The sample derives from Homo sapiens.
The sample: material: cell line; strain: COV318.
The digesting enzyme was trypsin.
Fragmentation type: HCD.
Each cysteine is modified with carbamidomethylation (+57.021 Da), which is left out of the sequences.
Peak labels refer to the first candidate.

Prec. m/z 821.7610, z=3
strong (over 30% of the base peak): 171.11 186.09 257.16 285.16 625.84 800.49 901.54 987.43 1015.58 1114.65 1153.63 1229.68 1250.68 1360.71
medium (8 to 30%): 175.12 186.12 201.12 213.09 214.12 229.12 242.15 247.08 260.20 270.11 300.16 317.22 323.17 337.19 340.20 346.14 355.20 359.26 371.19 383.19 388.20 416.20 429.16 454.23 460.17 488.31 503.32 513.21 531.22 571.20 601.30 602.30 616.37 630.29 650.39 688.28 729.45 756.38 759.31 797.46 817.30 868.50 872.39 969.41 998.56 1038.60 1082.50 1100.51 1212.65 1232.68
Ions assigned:
  260.20 y2 +LK
  317.22 y3 +G
  503.32 y5 +SV
  650.39 y6 +F
  797.46 y7 +F
  868.50 y8 +A
  1038.60 y10 +GL
  1153.63 y11 +N(+0.98)
  1250.68 y12 +P
  625.84 y12(2+)
  171.11 b2 +GI
  300.16 b3 +E
  371.19 b4 +A
  759.31 b8
  872.39 b9 +I
  987.43 b10 +D
  1100.51 b11 +I
  1232.68 y12-H2O
  969.41 b10-H2O
  1082.50 b11-H2O
  242.15 internal-GLA
  270.11 internal-PN(+0.98)G
  383.19 internal-LPN(+0.98)G
  454.23 internal-PN(+0.98)GLA
  601.30 internal-PN(+0.98)GLAF
Proposed sequence: GIEAGSEDIDILPN(+0.98)GLAFFSVGLK [secure, 99%]
Modified residues: deamidation on N14
Formula: C112H175N25O37
Intensity explained: 39%